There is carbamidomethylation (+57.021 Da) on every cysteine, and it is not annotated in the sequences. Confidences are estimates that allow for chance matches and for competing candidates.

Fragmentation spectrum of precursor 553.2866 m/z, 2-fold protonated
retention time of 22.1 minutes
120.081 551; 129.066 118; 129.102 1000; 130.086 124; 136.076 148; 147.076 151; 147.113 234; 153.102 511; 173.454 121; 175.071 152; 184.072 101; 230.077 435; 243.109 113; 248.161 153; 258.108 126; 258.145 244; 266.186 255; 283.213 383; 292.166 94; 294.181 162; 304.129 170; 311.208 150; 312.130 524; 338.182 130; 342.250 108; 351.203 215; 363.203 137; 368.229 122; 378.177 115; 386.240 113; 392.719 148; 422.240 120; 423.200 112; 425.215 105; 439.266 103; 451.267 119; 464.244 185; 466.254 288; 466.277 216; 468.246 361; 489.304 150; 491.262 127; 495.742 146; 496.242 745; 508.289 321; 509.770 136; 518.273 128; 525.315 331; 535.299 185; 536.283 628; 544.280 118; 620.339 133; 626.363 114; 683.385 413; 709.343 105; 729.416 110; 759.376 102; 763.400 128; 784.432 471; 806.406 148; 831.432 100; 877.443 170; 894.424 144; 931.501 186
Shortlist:
1) SSFTGHLQTK (secure, 99%)
Calculated mass: 1104.5564 Da; Precursor mass error: +2.1 ppm; Matched intensity: 32%; Bond coverage: 8 of 9; Source protein: Zinc protease-like protein (SMUL_1087, A0AA86DXR4); Residues: 302-311; Organism: Sulfurospirillum multivorans; Order not shown by the fragments: L7-Q8
Matched peaks: imm F 120.08, y1-H2O 129.10, y1-NH3 130.09, a2 147.08, y1 147.11, b2 175.07, y2 248.16, b3-H2O 304.13, y7(2+) 392.72, y8(2+) 466.25, y4 489.30, y9(2+) 509.77, p-H2O(2+) 544.28, y5 626.36, y6 683.39, y7 784.43, y8 931.50

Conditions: Organisms in this study: Sulfurospirillum multivorans and Sulfurospirillum cavolei NBRC 109482. Sample conditions: material: cells; extract: crude extract, short SDS gel cleanup. The digesting enzyme was trypsin. MS instrument: Orbitrap Fusion | fragmentation: HCD.